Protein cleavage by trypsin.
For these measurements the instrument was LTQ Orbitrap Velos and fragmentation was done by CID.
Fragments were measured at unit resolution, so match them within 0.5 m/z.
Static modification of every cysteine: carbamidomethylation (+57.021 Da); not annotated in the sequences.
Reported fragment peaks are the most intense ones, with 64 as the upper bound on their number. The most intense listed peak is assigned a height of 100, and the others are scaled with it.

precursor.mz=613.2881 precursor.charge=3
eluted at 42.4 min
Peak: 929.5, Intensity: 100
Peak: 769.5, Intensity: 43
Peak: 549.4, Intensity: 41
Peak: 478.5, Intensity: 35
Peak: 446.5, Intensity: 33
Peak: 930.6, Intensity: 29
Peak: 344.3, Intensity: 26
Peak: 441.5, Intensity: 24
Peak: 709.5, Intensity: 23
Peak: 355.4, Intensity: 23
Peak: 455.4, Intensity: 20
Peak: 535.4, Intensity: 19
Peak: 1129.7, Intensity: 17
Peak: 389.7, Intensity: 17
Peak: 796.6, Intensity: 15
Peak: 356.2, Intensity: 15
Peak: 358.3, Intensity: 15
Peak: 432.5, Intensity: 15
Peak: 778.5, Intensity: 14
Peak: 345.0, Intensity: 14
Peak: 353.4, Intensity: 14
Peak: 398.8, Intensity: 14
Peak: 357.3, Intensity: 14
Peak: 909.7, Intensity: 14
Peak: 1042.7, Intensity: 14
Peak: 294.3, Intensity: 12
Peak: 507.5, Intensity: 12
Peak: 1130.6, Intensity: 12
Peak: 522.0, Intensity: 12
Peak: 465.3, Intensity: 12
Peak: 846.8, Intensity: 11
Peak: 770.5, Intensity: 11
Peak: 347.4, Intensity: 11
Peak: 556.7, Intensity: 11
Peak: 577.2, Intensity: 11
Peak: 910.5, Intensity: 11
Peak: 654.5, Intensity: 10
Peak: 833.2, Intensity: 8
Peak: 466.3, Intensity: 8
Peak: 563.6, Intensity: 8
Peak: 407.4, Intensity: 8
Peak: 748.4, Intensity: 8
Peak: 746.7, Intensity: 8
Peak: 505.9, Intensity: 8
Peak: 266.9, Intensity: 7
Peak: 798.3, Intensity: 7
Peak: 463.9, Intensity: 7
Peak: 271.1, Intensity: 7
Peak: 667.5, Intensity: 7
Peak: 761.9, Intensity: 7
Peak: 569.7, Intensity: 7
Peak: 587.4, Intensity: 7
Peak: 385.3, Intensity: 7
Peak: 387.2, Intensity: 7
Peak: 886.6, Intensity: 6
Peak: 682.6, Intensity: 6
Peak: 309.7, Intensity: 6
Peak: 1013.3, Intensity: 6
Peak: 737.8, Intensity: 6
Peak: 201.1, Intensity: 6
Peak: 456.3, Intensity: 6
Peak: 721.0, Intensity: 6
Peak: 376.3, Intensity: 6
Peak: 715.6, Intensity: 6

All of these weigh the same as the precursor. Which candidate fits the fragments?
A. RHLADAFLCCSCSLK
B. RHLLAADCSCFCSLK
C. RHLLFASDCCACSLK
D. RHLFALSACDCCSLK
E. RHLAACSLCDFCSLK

E, namely RHLAACSLCDFCSLK. Matched b and y ion counts: 8 for A, 7 for B, 9 for C, 8 for D and 23 for E.

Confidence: 99%
Identified fragments: b2 (294.3) | y3 (347.4) | b6++ (355.4) | y6++ (385.3) | b7++ (398.8) | b3 (407.4) | b8-H2O++ (446.5) | b8++ (455.4) | y7++ (465.3) | b4 (478.5) | y4 (507.5) | y8++ (522.0) | b9++ (535.4) | b5 (549.4) | y5 (654.5) | b6 (709.5) | b12++ (746.7) | y6 (769.5) | y6 iso1 (770.5) | b7-H2O (778.5) | b7 (796.6) | b14++ (846.8) | b8 (909.7) | y7 (929.5) | y7 iso1 (930.6) | y8 (1042.7) | y9 (1129.7) | y9 iso1 (1130.6)